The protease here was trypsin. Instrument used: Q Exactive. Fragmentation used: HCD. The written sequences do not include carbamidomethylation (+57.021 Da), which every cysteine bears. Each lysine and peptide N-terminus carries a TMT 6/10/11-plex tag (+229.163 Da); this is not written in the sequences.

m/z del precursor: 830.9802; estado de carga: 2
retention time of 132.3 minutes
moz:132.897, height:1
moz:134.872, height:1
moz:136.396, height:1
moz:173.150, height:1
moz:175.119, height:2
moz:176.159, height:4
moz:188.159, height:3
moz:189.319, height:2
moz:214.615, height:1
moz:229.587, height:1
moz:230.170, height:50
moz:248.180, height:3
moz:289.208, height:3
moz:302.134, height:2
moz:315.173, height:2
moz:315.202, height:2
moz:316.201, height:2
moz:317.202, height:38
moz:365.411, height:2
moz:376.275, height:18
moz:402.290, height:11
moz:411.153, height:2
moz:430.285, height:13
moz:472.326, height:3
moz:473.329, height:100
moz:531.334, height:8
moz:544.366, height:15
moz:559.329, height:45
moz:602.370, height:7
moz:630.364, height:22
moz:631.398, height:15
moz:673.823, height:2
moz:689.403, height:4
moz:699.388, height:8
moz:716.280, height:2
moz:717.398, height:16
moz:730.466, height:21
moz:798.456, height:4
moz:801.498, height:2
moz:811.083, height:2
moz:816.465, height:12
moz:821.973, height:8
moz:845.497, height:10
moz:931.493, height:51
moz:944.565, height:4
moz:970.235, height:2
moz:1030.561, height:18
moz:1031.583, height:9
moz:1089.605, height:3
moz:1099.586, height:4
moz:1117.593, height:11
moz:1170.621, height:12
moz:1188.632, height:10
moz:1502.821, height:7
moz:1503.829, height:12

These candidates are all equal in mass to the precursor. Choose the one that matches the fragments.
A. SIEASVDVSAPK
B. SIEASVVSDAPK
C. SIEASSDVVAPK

SIEASVDVSAPK, listed as A.

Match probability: 0.99
Interpreted peaks:
230.170: whole tag
289.208: a(1)
302.134: int. SVD
317.202: b(1)
376.275: y(1)
402.290: a(2)
430.285: b(2)
473.329: y(2)
531.334: a(3)
544.366: y(3)
559.329: b(3)
602.370: a(4)
630.364: b(4)
631.398: y(4)
689.403: a(5)
699.388: b(5)-H2O
717.398: b(5)
730.466: y(5)
798.456: b(6)-H2O
816.465: b(6)
821.973: precursor-H2O^2+
845.497: y(6)
931.493: b(7)
944.565: y(7)
1030.561: b(8)
1089.605: a(9)
1099.586: b(9)-H2O
1117.593: b(9)
1170.621: b(10)-H2O
1188.632: b(10)